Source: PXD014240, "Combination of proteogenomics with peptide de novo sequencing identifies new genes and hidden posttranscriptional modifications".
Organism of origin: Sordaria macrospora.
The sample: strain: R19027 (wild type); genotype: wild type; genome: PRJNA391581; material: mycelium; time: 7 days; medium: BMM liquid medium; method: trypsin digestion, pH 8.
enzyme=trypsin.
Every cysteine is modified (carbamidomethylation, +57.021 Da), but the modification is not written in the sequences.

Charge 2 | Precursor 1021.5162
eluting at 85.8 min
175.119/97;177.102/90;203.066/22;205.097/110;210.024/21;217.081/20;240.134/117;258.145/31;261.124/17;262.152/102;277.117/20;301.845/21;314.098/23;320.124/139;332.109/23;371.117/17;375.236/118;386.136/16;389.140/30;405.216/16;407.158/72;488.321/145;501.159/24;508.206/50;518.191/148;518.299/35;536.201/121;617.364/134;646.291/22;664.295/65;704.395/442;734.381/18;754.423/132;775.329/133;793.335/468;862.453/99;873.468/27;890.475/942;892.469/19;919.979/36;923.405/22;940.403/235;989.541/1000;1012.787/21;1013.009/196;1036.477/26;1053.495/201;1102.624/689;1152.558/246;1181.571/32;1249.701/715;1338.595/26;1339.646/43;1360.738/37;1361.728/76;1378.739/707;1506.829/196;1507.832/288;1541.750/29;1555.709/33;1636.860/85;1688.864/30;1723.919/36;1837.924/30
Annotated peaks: y1 = 175.119; a2 = 177.102; internal DS = 203.066; b2 = 205.097; internal SE = 217.081; internal EK-18 = 240.134; internal EK = 258.145; y2 = 262.152; internal EF = 277.117; internal DSE-18 = 314.098; b3 = 320.124; internal DSE = 332.109; y3 = 375.236; b4-18 = 389.140; internal KEF = 405.216; b4 = 407.158; y4 = 488.321; a5 = 508.206; b5-18 = 518.191; internal KEFI = 518.299; b5 = 536.201; y5 = 617.364; b6-18 = 646.291; b6 = 664.295; y6 = 704.395; b7-18 = 775.329; b7 = 793.335; y7 = 890.475; b8 = 940.403; y8 = 989.541; precursor-17^2 = 1013.009; b9-17 = 1036.477; b9 = 1053.495; y9 = 1102.624; b10 = 1152.558; y10 = 1249.701; y11-18 = 1360.738; y11-17 = 1361.728; y11 = 1378.739; y12 = 1506.829; y12 iso1 = 1507.832; y15 = 1837.924
Peptide call: GFDSEKEFIVWSEIISR
Probability correct: 99%
Could also be: none
PTMs: none; Chemical formula: C94H140N22O29; Share of listed intensity explained: 91%; Protein match: Aminopeptidase (SMACR_00380, A0A8S8ZP02); Location: 695-711; Protein's organism: Sordaria macrospora; Observed mass: 2041.018 Da; Stretches of unproven order: G1-F2